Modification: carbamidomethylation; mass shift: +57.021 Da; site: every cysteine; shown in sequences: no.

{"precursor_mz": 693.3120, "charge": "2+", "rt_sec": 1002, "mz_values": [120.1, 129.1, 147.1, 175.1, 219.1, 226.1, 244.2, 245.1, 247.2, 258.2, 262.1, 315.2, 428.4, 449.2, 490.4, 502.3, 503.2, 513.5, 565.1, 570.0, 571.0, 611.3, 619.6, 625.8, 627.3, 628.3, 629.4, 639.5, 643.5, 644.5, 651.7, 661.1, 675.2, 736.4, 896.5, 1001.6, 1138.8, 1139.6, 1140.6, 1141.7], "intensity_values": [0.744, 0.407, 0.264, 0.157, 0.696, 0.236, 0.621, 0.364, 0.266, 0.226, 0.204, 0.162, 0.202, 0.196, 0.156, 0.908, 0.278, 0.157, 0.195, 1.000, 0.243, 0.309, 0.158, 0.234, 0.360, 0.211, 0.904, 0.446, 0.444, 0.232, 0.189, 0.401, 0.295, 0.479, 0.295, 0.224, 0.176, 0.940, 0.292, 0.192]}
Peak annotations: {"Imm-F": 120.1, "y_1-H2O": 129.1, "y_1": 147.1, "a_2": 219.1, "b_2": 247.2, "y_2-H2O": 258.2, "y_7++": 449.2, "b_4": 490.4, "y_4": 502.3, "y_4 M+1": 503.2, "y_8++": 513.5, "y_5": 639.5, "y_6": 736.4, "y_7": 896.5, "y_9": 1139.6, "y_9 M+1": 1140.6}
Sequence: VFNECPHPEEK [very high, 99%]
Formula: C60H88N16O20S; Theoretical neutral mass: 1384.6082 Da; Error: +0.9 ppm; Matched intensity: 47%; Bonds covered: 7 of 10; Protein match: NADH:ubiquinone reductase (non-electrogenic) (TGME49_288830, S8EWS1); Residues: 566-576; Protein's organism: Toxoplasma gondii; Order not fixed by the main ion series: V1-F2, P8-E10

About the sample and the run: The sample was obtained from Toxoplasma gondii. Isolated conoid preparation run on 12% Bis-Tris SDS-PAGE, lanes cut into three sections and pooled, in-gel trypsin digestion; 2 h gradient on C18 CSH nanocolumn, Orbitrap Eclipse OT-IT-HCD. Proteolytic enzyme: trypsin. The spectra were recorded on Orbitrap Eclipse. MS2 resolution: low (0.5 m/z tolerance).